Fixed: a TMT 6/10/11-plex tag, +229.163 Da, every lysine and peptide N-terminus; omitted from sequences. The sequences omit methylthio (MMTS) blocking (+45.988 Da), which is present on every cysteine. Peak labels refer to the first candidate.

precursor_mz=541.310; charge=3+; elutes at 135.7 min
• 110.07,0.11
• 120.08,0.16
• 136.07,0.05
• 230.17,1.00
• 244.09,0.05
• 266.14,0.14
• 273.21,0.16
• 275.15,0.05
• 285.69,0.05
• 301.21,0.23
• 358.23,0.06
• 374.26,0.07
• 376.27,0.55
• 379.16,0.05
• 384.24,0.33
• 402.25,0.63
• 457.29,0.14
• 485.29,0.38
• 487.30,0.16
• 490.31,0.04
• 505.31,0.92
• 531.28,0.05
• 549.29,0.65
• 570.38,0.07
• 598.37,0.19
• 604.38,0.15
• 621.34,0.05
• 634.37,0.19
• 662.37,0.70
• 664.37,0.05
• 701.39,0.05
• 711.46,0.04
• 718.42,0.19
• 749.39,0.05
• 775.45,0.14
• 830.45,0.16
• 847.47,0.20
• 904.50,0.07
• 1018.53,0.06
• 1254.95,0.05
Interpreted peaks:
mz,ion
230.17,intact tag
505.31,y2
662.37,b4
549.29,b3
402.25,b2
376.27,y1
485.29,b3-CH4SO
384.24,b2-H2O
301.21,b1
847.47,y5
634.37,a4
718.42,y4
598.37,b4-CH4SO
273.21,a1
487.30,y2-H2O
604.38,y3
775.45,b5
374.26,a2
904.50,b6
1018.53,b7
531.28,b3-H2O
244.09,internal EN
701.39,y4-NH3
711.46,b5-CH4SO
Top candidate: ATM(+15.99)LIENVEK
How sure: confident, 99%
PTMs: oxidation on M3 | Calculated monoisotopic mass: 1620.9162 Da | Intensity explained: 85% | Bonds covered: 9 of 9 | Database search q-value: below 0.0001 | Protein: Long-chain-fatty-acid--CoA ligase 5 (Acsl5, O88813) | Organism: Rattus norvegicus | Precursor neutral mass: 1620.908 Da

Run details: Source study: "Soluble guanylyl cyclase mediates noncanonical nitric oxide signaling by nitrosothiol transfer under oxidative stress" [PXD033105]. Species listed for the study: Mus musculus and Rattus norvegicus. Protease for the digest: trypsin. The measurements were made on Q Exactive HF.